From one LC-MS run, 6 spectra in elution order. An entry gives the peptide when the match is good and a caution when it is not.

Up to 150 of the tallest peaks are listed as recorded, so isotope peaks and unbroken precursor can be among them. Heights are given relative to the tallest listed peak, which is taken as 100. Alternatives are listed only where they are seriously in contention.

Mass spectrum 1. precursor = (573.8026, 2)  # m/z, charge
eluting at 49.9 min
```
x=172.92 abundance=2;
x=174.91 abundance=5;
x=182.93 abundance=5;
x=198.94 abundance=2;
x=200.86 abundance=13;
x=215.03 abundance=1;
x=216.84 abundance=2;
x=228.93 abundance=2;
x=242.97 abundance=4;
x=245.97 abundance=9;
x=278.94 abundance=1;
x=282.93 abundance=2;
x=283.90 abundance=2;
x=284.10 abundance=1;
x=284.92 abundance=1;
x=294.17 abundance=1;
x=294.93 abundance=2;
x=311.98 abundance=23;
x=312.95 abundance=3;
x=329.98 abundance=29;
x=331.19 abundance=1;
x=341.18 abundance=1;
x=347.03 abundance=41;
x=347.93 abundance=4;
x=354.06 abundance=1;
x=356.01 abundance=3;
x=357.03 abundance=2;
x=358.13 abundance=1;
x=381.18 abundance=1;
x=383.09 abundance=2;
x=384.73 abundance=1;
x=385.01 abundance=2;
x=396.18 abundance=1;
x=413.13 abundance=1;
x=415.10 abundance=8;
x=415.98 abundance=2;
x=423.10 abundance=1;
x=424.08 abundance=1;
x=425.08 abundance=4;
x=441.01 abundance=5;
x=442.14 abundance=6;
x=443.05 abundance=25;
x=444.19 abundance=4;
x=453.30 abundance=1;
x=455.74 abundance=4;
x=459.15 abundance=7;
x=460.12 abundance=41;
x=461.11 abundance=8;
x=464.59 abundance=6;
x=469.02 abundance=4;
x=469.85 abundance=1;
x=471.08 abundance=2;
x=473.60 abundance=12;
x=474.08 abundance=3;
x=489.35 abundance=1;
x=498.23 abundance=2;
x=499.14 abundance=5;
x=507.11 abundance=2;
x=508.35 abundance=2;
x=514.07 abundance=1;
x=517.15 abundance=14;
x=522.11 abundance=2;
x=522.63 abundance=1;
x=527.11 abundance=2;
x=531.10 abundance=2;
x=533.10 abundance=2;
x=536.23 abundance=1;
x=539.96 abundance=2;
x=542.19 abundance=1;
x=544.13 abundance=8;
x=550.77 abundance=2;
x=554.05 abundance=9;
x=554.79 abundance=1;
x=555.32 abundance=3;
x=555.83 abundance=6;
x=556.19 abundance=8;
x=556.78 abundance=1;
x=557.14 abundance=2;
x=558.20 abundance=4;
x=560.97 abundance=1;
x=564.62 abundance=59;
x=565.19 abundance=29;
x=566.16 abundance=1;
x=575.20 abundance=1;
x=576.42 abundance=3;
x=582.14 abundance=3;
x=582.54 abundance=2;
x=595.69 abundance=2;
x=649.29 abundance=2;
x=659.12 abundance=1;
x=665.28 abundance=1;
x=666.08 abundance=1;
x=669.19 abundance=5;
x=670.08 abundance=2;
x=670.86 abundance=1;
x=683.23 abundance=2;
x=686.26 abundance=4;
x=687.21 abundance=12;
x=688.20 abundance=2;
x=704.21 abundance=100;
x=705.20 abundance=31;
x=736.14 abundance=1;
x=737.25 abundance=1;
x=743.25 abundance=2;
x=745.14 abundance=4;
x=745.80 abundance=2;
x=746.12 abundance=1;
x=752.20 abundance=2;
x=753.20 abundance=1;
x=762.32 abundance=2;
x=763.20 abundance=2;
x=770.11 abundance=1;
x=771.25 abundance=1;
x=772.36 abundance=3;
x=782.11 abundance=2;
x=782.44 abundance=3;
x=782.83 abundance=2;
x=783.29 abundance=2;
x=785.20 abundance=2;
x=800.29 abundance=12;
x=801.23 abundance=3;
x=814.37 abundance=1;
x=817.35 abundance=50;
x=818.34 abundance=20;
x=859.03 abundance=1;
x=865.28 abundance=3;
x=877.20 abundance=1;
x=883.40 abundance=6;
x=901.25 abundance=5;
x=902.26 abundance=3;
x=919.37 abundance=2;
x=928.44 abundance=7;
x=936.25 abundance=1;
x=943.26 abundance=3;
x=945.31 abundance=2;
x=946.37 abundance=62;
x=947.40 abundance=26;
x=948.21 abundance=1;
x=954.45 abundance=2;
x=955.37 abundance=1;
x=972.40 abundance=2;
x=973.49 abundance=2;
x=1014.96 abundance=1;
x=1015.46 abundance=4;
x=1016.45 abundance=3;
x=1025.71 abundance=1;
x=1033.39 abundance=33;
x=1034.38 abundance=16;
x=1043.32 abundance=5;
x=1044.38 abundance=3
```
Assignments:
- a2, 172.92
- y1, 174.91
- b2-H2O, 182.93
- b2, 200.86
- y2, 245.97
- b3-H2O, 311.98
- b3, 329.98
- y3, 347.03
- a4, 415.10
- b4-H2O, 425.08
- y4-H2O, 442.14
- b4, 443.05
- b4 isotope, 444.19
- y4, 460.12
- y4 isotope, 461.11
- y8++, 473.60
- y9++, 517.15
- a5, 544.13
- b5-H2O, 554.05
- precursor-H2O++, 564.62
- b6-H2O, 669.19
- b6-H2O isotope, 670.08
- y6-H2O, 686.26
- b6, 687.21
- b6 isotope, 688.20
- y6, 704.21
- y6 isotope, 705.20
- b7, 800.29
- b7 isotope, 801.23
- y7, 817.35
- y7 isotope, 818.34
- b8-H2O, 883.40
- b8, 901.25
- b8 isotope, 902.26
- y8, 946.37
- y8 isotope, 947.40
- b9, 972.40
- b9 isotope, 973.49
- y9-H2O, 1015.46
- y9-H2O isotope, 1016.45
- y9, 1033.39
- y9 isotope, 1034.38
Likeliest peptide: ISELEDLTAR (confident)
Mods: none
Precursor error: -1.9 ppm
Residues the ladder does not order: E5-D6

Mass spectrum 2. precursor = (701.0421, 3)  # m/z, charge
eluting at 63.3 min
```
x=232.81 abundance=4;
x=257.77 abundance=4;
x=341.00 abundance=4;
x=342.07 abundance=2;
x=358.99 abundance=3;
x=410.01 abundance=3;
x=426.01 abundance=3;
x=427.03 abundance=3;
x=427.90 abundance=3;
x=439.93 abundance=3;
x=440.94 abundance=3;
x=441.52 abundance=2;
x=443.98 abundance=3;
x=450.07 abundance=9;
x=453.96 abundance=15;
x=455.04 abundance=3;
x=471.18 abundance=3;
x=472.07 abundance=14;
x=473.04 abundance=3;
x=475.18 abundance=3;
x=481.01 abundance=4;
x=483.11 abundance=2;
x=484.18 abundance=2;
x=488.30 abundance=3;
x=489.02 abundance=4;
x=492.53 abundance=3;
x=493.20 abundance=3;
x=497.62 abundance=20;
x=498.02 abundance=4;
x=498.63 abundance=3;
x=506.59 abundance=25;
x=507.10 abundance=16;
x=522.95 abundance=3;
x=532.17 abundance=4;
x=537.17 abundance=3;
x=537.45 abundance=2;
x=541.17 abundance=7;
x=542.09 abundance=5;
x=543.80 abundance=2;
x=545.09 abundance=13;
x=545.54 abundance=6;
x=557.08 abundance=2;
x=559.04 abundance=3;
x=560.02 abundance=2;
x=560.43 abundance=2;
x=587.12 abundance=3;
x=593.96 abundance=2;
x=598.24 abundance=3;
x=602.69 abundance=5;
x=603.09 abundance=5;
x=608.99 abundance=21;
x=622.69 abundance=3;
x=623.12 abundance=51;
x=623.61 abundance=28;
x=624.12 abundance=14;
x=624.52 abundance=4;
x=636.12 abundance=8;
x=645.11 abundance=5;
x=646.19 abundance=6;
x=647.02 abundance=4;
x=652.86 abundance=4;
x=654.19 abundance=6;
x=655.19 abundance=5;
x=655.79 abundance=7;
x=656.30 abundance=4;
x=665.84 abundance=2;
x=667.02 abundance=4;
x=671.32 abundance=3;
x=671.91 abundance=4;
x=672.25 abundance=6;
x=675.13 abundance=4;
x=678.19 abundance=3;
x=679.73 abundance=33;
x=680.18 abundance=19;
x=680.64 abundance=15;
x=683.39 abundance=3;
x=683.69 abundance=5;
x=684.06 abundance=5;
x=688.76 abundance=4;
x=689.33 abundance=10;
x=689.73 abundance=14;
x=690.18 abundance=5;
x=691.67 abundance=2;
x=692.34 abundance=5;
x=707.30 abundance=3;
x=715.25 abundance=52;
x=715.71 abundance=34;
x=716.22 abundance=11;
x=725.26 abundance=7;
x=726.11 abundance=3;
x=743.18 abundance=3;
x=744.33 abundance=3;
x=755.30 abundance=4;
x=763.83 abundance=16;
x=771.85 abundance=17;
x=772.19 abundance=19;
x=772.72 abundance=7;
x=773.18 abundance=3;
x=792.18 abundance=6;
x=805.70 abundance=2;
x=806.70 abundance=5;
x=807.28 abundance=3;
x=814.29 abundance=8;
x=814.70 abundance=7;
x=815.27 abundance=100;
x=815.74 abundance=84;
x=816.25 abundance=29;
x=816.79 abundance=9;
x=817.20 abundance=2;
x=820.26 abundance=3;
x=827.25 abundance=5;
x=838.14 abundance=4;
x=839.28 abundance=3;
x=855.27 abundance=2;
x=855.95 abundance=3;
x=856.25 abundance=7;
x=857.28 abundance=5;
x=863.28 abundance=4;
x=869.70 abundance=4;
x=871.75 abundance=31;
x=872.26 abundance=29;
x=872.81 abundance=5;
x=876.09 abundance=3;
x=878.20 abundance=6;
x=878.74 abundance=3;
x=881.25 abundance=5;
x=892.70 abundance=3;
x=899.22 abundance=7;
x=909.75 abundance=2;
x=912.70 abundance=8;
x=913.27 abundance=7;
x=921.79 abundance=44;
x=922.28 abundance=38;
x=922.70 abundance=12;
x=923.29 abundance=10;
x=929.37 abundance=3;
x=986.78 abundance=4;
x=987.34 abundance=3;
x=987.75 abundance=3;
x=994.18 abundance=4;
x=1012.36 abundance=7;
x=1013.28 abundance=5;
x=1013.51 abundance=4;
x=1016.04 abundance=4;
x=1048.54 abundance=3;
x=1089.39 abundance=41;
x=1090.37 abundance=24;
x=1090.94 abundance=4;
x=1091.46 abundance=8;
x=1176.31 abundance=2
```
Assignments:
- y13+++, 453.96
- b5, 472.07
- b5 isotope, 473.04
- b10++, 506.59
- y11++, 545.09
- y12++, 623.12
- y13++, 679.73
- y14++, 715.25
- y15++, 772.19
- y16++, 815.27
- y17++, 871.75
- y18++, 922.28
- y11, 1089.39
- y11 isotope, 1090.37
Likeliest peptide: AGETISLALRPEAGSLSDSVK (confident)
Mods: none
Precursor error: -0.9 ppm
Residues the ladder does not order: A1-E3, P11-K21

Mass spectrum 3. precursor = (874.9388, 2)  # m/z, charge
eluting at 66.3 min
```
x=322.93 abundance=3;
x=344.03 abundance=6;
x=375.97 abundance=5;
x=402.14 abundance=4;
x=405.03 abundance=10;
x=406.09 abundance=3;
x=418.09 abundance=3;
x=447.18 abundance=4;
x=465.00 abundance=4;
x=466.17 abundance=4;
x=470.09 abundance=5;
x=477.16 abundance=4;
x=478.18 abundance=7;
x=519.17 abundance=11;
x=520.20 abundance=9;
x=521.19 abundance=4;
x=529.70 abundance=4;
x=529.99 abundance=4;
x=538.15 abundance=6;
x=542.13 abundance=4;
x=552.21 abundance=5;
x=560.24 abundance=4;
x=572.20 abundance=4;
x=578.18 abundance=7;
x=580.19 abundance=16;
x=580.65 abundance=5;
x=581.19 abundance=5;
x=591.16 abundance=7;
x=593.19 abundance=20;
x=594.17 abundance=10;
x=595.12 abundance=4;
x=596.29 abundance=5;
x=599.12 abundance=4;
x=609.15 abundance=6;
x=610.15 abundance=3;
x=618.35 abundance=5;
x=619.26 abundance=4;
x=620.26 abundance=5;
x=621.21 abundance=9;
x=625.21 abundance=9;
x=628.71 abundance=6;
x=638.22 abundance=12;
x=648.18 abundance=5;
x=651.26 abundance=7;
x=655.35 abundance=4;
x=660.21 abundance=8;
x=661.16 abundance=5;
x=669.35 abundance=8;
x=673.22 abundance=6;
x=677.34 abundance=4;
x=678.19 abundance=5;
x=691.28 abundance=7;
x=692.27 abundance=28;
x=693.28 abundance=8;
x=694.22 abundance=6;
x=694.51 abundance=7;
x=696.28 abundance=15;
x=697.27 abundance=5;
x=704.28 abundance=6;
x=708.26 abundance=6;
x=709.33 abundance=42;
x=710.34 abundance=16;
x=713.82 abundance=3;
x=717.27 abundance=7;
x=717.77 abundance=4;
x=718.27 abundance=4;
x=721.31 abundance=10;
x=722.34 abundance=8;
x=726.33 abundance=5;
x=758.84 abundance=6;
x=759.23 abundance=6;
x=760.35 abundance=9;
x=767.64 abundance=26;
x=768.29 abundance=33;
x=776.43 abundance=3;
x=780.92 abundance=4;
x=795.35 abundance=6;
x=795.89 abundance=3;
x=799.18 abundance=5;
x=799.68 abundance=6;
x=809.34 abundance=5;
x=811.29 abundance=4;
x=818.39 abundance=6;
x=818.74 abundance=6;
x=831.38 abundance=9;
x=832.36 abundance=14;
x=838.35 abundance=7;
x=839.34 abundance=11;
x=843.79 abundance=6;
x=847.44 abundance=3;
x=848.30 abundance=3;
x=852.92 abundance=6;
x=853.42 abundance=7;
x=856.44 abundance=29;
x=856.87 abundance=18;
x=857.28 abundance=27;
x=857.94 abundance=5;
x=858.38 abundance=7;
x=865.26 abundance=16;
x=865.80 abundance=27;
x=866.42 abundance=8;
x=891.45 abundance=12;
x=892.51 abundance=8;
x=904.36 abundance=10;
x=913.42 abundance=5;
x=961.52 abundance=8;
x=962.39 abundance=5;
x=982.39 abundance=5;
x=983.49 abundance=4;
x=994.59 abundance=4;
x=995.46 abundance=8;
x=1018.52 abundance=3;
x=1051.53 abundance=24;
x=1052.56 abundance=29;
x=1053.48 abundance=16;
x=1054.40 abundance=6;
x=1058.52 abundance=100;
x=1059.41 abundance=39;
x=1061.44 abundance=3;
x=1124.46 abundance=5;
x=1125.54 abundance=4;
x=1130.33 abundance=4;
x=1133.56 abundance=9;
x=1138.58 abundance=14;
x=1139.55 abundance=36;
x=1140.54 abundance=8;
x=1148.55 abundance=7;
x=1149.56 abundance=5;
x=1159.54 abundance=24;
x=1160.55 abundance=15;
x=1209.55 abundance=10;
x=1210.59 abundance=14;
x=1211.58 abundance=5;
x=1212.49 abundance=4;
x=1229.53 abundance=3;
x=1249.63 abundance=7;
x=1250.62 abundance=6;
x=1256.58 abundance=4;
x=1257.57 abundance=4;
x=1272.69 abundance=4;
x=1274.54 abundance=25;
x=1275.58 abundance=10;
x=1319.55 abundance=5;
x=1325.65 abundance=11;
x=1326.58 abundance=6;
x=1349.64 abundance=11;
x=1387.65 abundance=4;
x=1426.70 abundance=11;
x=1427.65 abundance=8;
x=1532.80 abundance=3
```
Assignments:
- y4, 478.18
- b5-H2O, 572.20
- y11++, 580.19
- y5, 625.21
- y12++, 638.22
- b6-H2O, 673.22
- b6, 691.28
- y6, 696.28
- y6 isotope, 697.27
- a7, 760.35
- y14++, 768.29
- precursor-H2O++, 865.80
- y8, 904.36
- y9, 961.52
- y9 isotope, 962.39
- b9, 982.39
- b9 isotope, 983.49
- y10, 1058.52
- y10 isotope, 1059.41
- b11, 1124.46
- b11 isotope, 1125.54
- y11, 1159.54
- y11 isotope, 1160.55
- y12-H2O, 1256.58
- y12-NH3, 1257.57
- y12, 1274.54
- y12 isotope, 1275.58
- y13, 1387.65
Likeliest peptide: ITFIDTPGHAAFTAMR (confident)
Mods: none
Precursor error: -4.9 ppm
Residues the ladder does not order: I1-T2, T13-R16

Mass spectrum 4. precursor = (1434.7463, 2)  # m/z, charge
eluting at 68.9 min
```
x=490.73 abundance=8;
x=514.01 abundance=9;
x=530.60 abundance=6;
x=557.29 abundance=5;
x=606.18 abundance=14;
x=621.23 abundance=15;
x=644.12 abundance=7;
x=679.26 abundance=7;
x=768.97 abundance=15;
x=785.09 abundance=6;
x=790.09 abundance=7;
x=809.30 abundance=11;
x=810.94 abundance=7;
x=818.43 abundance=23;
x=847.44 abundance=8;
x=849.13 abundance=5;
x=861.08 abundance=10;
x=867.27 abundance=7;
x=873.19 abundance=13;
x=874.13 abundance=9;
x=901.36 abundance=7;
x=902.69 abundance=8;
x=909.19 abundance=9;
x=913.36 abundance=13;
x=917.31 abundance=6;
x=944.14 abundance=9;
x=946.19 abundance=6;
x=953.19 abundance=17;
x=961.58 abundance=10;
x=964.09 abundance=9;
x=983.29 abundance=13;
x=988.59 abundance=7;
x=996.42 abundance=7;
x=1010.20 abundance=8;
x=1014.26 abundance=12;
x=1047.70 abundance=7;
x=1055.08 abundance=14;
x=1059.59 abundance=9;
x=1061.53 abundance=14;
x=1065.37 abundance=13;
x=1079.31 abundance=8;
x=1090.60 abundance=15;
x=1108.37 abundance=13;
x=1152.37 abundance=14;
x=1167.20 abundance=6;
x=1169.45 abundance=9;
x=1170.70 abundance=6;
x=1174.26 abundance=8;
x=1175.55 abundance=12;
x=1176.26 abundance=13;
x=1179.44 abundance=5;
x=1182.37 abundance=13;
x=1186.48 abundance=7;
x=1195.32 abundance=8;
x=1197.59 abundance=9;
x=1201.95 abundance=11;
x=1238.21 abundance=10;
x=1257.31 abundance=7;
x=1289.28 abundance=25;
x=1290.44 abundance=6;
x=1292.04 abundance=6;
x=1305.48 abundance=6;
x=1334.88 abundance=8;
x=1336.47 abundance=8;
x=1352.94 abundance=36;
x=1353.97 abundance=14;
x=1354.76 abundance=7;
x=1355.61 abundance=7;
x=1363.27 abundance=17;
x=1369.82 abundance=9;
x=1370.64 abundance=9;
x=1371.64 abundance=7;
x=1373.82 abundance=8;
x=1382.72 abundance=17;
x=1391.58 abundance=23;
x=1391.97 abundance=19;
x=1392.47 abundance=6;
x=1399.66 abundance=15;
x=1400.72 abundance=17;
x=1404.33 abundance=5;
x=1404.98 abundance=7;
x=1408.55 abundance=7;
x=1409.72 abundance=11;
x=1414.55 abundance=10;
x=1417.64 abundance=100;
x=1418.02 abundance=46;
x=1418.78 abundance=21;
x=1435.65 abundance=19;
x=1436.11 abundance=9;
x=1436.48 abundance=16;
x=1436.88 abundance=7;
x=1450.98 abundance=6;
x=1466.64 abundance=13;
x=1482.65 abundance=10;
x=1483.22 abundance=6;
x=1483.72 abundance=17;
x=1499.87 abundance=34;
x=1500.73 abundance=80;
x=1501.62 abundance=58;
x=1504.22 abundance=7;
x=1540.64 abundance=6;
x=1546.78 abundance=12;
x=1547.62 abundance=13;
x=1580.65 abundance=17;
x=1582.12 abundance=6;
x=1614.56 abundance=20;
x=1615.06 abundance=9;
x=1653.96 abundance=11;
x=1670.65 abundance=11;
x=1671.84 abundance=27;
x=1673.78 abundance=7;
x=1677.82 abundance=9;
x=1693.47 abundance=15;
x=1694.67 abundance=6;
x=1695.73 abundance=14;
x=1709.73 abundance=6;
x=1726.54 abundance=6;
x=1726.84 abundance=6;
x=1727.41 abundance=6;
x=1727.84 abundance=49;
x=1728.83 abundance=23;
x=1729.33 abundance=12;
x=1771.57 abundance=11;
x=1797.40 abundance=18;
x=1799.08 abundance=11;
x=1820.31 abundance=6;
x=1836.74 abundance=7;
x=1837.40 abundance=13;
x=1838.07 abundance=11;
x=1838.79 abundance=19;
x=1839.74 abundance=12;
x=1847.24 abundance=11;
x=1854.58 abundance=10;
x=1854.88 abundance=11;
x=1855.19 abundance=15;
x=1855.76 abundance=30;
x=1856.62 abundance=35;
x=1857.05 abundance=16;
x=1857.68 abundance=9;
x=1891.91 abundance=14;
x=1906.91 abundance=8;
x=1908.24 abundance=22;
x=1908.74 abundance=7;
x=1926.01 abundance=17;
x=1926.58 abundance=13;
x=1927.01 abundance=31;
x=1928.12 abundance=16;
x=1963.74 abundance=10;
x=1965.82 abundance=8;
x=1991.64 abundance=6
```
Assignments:
- b11-H2O, 996.42
- y22++ or b11, 1014.26
- y11, 1061.53
- y12, 1175.55
- b16, 1369.82
- b16 isotope, 1370.64
- b17, 1466.64
- y15, 1499.87
- b18, 1580.65
- y18, 1726.84
- y20, 1854.88
- b21, 1906.91
- y21, 1926.01
Likeliest peptide: INAASANVTTAGAGGLPNLNVGASQTVSGQK (probable)
Mods: none
Precursor error: +1.5 ppm
From protein: Efflux transporter outer membrane subunit (HLI17_03520, A0A7Y2R127)
Residues the ladder does not order: I1-T10, G12-A13, G14-L16, G22-K31

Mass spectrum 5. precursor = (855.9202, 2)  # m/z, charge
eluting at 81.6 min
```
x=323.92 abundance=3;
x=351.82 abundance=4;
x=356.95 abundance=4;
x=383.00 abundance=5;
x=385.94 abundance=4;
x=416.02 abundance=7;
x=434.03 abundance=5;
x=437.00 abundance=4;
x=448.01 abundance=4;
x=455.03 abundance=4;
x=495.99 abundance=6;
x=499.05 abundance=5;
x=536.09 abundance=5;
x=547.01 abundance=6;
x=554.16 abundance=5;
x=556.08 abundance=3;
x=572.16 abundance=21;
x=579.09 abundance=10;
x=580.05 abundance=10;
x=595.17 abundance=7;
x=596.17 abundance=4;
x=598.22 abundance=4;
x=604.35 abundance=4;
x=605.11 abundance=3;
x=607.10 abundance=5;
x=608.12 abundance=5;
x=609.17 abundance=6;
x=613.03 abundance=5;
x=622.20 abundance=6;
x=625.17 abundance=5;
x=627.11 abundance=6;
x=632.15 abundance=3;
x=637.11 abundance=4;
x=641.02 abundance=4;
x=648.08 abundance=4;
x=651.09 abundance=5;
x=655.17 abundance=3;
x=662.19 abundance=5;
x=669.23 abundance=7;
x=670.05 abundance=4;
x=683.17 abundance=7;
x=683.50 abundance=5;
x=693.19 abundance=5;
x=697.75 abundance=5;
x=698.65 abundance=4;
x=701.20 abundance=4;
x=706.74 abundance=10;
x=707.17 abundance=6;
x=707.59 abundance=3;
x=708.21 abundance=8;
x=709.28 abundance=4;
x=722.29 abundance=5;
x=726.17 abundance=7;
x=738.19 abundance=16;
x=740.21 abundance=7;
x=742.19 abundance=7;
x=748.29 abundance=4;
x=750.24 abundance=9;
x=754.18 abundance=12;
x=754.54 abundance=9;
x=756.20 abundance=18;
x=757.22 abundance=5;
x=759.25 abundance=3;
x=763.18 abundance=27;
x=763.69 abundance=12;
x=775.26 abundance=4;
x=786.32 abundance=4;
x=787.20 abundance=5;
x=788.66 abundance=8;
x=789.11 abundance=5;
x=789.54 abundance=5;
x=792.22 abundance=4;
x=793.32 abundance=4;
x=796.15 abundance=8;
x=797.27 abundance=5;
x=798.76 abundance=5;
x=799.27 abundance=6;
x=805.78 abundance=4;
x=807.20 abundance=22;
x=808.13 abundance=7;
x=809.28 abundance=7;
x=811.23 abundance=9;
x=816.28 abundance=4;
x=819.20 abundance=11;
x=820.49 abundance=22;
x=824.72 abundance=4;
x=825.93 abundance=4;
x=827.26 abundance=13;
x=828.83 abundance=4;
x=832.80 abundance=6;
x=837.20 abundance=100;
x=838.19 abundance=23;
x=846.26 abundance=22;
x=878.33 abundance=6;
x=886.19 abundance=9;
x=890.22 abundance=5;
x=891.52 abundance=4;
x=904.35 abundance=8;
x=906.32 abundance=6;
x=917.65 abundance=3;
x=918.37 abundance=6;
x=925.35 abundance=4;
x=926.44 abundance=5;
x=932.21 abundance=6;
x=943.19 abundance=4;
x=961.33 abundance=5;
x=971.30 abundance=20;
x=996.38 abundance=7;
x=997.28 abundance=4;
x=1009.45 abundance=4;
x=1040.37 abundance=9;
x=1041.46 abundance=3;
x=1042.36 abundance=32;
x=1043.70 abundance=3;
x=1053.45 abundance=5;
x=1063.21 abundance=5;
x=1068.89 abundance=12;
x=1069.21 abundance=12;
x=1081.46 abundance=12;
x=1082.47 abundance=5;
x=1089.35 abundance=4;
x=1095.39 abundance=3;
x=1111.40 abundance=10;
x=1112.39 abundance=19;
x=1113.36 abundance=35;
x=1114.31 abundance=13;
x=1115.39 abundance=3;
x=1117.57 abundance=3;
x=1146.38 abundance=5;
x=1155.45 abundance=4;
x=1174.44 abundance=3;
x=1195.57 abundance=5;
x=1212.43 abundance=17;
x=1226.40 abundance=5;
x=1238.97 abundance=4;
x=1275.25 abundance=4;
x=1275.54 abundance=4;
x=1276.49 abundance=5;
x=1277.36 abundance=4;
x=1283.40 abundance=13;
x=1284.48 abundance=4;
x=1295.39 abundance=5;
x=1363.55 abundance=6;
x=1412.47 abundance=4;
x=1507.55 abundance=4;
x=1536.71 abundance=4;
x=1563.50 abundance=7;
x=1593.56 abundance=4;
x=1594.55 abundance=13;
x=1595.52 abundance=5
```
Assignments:
- b4, 356.95
- b6, 499.05
- b7, 556.08
- y5, 622.20
- b8, 669.23
- b8 isotope, 670.05
- y6, 693.19
- b9-H2O, 722.29
- b9, 740.21
- y8, 971.30
- y9, 1042.36
- b12, 1089.35
- y10, 1155.45
- y11, 1212.43
- y12, 1283.40
- y12 isotope, 1284.48
Likeliest peptide: LGADAAGLAYDAFEQAK (probable)
Mods: none
Precursor error: -0.1 ppm
Residues the ladder does not order: L1-D4, Y10-D11, F13-K17

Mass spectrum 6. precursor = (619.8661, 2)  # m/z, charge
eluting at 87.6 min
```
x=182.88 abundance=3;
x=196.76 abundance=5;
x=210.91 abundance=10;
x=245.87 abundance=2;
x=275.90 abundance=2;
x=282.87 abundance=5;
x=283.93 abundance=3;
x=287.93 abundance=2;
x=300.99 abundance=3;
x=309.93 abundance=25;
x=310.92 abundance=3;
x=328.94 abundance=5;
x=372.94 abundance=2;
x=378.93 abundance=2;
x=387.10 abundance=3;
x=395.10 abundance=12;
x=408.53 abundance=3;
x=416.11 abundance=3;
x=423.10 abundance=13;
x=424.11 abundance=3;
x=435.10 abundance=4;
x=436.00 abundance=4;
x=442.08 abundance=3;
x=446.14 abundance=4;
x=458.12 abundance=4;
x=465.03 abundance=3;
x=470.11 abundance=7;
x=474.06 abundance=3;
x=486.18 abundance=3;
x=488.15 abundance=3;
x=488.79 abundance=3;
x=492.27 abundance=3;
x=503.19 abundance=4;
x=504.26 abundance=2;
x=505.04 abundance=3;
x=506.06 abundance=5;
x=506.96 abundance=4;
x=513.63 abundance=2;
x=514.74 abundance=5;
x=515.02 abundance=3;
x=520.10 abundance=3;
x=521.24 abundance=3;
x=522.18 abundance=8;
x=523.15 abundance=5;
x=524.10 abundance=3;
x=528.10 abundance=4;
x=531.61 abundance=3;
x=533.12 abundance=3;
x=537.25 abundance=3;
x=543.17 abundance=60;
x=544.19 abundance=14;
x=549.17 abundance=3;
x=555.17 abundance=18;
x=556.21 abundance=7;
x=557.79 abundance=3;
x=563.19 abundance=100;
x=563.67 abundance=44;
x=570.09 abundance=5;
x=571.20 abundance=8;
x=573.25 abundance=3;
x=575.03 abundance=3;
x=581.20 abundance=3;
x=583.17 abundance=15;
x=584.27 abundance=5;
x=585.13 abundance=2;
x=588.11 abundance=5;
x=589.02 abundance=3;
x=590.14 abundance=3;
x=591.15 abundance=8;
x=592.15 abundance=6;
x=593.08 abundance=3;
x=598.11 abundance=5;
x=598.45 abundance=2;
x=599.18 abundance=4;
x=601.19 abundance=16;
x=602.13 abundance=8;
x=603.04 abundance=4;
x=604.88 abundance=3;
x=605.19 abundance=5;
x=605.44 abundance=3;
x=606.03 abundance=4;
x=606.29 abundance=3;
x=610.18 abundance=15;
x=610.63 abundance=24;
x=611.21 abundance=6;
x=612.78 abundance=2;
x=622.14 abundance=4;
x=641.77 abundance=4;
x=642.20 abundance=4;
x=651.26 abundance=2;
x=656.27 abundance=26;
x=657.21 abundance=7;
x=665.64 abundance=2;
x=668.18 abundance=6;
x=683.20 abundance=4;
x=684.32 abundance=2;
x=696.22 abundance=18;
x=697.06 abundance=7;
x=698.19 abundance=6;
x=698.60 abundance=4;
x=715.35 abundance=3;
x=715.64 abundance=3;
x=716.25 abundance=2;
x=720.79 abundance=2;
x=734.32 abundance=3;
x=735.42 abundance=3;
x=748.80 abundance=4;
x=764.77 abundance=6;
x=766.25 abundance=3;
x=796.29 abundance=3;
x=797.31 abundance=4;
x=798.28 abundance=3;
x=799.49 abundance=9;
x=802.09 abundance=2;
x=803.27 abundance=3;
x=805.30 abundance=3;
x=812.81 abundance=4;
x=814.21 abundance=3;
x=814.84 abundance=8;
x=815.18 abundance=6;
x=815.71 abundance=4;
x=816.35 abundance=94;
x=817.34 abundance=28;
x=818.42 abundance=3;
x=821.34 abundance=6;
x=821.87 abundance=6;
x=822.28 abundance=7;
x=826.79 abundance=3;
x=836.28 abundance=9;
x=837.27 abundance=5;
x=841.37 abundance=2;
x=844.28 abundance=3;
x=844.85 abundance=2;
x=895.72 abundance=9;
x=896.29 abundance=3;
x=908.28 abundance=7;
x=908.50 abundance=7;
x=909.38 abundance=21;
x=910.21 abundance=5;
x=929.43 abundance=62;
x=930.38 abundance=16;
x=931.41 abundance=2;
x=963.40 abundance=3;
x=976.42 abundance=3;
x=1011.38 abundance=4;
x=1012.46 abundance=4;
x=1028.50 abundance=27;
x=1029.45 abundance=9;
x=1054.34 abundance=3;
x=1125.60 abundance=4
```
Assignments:
- b2, 210.91
- b3, 309.93
- a4, 395.10
- b4, 423.10
- b4 isotope, 424.11
- y4, 446.14
- y5, 543.17
- y5 isotope, 544.19
- a5, 555.17
- y10++, 563.19
- b5, 583.17
- b5 isotope, 584.27
- precursor-H2O++, 610.63
- y6, 656.27
- y6 isotope, 657.21
- b6, 696.22
- b6 isotope, 697.06
- y7, 816.35
- y7 isotope, 817.34
- y8, 929.43
- y8 isotope, 930.38
- b9, 963.40
- y9, 1028.50
- y9 isotope, 1029.45
Likeliest peptide: LPVIC[Carbamidomethyl]LPGLTR (possible); LPVLC[Carbamidomethyl]LPGLTR (possible)

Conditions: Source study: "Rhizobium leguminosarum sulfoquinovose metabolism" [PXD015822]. Source species: Rhizobium cf. leguminosarum. Sample conditions: material: whole cell lysate; treatment: sulfoquinovose. Peptides were produced with trypsin as the protease. For these measurements the instrument was LTQ Orbitrap Elite and fragmentation was done by CID. The fragment scans are low resolution (about ±0.5 m/z).